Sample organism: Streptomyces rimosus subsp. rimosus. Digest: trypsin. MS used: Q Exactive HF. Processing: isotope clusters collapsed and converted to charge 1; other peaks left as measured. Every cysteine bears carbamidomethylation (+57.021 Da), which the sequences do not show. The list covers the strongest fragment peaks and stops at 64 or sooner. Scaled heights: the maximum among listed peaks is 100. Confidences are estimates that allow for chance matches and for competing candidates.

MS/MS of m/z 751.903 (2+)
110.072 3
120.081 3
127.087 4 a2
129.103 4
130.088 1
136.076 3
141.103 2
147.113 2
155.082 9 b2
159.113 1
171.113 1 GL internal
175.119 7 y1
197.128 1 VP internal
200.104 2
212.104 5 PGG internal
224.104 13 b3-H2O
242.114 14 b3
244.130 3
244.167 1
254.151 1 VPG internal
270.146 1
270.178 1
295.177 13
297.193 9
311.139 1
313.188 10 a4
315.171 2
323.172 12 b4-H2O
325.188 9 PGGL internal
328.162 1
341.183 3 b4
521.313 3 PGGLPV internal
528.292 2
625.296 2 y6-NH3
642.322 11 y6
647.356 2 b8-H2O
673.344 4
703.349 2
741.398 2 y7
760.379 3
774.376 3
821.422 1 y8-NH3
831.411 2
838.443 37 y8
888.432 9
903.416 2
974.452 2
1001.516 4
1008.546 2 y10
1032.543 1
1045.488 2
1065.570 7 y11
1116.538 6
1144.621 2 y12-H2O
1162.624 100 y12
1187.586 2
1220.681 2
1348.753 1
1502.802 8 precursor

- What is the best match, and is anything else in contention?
  GPSVPGGLPVPSGPER
ID confidence: very strong

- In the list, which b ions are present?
  b2, b3 and b4.

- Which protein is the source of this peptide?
  Phosphoserine phosphatase RsbU (rsbU1, A0ABY3YRT9), residues 26 to 41.